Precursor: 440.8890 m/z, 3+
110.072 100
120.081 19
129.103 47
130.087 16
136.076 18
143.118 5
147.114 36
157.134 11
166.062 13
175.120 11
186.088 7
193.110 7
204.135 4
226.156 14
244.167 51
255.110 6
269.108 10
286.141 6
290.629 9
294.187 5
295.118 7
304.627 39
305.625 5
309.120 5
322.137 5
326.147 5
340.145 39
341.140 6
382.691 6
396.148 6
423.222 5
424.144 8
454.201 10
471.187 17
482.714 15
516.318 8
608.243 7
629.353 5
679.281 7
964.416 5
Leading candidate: HMAMHAIDGIPK
Assignment confidence: 99%
Precursor error: -2.0 ppm
Intensity explained: 70%
Cleavages seen: 9 of 11
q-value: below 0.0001
Observed mass: 1319.645 Da
Stretches of unproven order: H1-M2, I7-D8
Assignments: immonium H (110.07), y1-H2O (129.10), y1-NH3 (130.09), y1 (147.11), y2-H2O (226.16), y2 (244.17), b2 (269.11), internal-IDG (286.14), b5²⁺ (304.63), b3-H2O (322.14), b3 (340.15), b8²⁺ (454.20), b4 (471.19), b9²⁺ (482.71), b5 (608.24), b6 (679.28), b9 (964.42)

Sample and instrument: Digestion protease: trypsin. Tandem mass spectra were obtained by HCD.